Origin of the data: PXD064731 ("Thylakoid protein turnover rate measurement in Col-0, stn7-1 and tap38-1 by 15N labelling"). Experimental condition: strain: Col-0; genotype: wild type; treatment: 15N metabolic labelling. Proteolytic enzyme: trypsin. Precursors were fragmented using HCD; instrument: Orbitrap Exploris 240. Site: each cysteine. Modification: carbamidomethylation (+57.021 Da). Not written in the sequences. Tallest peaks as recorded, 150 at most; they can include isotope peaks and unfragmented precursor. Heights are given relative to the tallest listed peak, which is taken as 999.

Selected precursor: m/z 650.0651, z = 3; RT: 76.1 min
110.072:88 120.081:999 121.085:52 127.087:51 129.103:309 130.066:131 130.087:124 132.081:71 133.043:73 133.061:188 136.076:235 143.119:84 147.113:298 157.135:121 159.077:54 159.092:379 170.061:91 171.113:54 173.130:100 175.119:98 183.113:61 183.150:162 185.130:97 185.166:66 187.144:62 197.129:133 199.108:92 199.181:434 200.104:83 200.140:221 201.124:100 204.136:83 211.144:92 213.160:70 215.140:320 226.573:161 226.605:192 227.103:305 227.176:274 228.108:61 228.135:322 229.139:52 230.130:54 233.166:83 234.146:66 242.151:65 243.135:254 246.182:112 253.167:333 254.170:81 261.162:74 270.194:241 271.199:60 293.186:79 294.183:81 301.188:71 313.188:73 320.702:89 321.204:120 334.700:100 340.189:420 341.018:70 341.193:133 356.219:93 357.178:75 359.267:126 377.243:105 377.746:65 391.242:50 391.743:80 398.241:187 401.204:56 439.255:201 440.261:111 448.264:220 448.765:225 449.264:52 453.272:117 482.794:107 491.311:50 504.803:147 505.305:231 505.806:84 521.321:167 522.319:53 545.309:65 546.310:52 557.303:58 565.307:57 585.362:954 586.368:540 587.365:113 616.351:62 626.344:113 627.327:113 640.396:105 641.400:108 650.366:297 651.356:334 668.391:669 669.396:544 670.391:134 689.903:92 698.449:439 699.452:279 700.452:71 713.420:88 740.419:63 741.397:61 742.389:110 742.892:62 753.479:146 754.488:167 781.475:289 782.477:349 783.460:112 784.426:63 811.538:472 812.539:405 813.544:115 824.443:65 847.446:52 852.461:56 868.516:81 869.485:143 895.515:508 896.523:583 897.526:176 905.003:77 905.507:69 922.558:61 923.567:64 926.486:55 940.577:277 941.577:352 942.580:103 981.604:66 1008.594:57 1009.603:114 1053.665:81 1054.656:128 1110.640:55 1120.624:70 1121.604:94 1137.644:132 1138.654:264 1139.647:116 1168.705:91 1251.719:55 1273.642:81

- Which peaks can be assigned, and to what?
  147.113 [y1] | 246.182 [y2] | 359.267 [y3] | 585.362 [y5] | 293.186 [y5²⁺] | 698.449 [y6] | 811.538 [y7] | 940.577 [y8] | 1053.665 [y9] | 270.194 [b2] | 521.321 [b5] | 261.162 [b5²⁺] | 668.391 [b6] | 334.700 [b6²⁺] | 781.475 [b7] | 391.242 [b7²⁺] | 895.515 [b8] | 448.264 [b8²⁺] | 1008.594 [b9] | 504.803 [b9²⁺] | 1137.644 [b10] | 129.103 [y1-H2O] | 130.087 [y1-NH3] | 922.558 [y8-H2O] | 253.167 [b2-NH3] | 127.087 [b2-NH3²⁺] | 175.119 [b3-H2O²⁺] | 439.255 [b8-H2O²⁺] | 1120.624 [b10-NH3] | 640.396 [a6] | 753.479 [a7] | 340.189 [LPE internal] | 356.219 [LQ(deam)I internal] | 357.178 [NLQ(deam) internal] | 453.272 [Q(deam)ILP internal] | 120.081 [immonium F] | 121.085 [immonium F+i] | 254.170 [b2-NH3+i] | 271.199 [b2+i] | 341.193 [LPE internal+i] | 448.765 [b8²⁺+i] | 449.264 [b8²⁺+2i] | 586.368 [y5+i] | 669.396 [b6+i] | 699.452 [y6+i] | 700.452 [y6+2i] | 812.539 [y7+i] | 813.544 [y7+2i] | 923.567 [y8-H2O+i]

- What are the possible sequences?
  IRPPGFINLQ(deam)ILPELVK
Match probability: 99%

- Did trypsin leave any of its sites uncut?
  No missed sites.

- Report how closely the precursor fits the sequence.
  From the calculated m/z, 650.0592, an error of +9.1 ppm follows.